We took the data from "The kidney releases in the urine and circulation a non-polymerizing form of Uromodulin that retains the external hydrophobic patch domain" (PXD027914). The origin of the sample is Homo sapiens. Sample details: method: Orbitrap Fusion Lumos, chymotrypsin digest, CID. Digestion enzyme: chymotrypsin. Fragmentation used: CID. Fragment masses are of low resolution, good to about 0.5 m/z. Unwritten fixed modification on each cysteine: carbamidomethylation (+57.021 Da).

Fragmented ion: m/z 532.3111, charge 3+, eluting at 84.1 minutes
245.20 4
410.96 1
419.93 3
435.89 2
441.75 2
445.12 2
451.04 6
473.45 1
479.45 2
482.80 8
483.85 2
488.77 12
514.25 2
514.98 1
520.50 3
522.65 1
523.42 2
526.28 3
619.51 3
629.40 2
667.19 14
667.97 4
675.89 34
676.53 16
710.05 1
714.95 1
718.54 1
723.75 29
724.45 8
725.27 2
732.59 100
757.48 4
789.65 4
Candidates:
1) QKLPEEIQRDILL [confident]
Mods: none; Precursor error: +1.5 ppm; Explained intensity: 73%; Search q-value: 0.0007; Protein: Mannosyl-oligosaccharide 1,2-alpha-mannosidase IA (MAN1A1, P33908); Protein positions: 140-152; Neutral mass: 1593.911 Da; Order not shown by the fragments: Q1-E6, Q8-D10
Labelled peaks: 245.20: y2, 757.48: y6, 435.89: y7(2+), 419.93: b7(2+), 619.51: b10(2+), 675.89: b11(2+), 732.59: b12(2+), 488.77: b12(3+), 667.19: b11-18(2+), 723.75: b12-18(2+)